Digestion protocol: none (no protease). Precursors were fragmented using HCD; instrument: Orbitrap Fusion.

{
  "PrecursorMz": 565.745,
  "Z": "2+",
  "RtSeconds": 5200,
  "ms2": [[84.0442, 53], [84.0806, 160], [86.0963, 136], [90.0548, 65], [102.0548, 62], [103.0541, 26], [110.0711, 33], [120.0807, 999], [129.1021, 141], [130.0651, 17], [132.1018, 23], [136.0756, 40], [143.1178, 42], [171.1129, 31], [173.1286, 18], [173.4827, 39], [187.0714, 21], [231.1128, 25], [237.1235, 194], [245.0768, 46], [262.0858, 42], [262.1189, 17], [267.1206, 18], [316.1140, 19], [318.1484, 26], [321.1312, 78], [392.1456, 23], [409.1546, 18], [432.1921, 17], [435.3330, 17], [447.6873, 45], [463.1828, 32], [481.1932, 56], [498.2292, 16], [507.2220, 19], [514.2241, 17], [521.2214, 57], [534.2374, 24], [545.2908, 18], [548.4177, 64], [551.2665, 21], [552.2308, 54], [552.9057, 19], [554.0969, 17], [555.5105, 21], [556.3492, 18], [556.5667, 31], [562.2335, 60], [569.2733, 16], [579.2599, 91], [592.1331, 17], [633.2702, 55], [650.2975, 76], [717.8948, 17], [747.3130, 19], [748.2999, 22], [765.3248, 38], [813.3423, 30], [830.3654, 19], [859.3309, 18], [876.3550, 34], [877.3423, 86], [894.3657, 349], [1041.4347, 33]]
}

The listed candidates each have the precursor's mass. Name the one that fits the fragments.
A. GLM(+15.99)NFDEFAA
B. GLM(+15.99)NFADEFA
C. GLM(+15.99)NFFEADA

Final answer: B, GLM(+15.99)NFADEFA. Ion matches (b and y): 8 for A, 13 for B and 8 for C.

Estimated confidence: 99%
What each peak is:
120.0807: imm F
894.3657: b8
237.1235: y2
86.0963: imm L/I
579.2599: b5
877.3423: b8-NH3
650.2975: b6
90.0548: y1
102.0548: imm E
562.2335: b5-NH3
481.1932: y4
633.2702: b6-NH3
552.2308: y5
84.0442: imm E-H2O
245.0768: internal-DE
143.1178: a2
262.0858: internal-M(+15.99)N
765.3248: b7
876.3550: b8-H2O
1041.4347: b9
463.1828: y4-H2O
171.1129: b2
813.3423: y7
318.1484: b3
392.1456: internal-DEF
748.2999: b7-NH3
551.2665: a5
187.0714: internal-AD
830.3654: b8-CH4SO
316.1140: internal-ADE
747.3130: b7-H2O
409.1546: internal-M(+15.99)NF
432.1921: b4
262.1189: internal-NF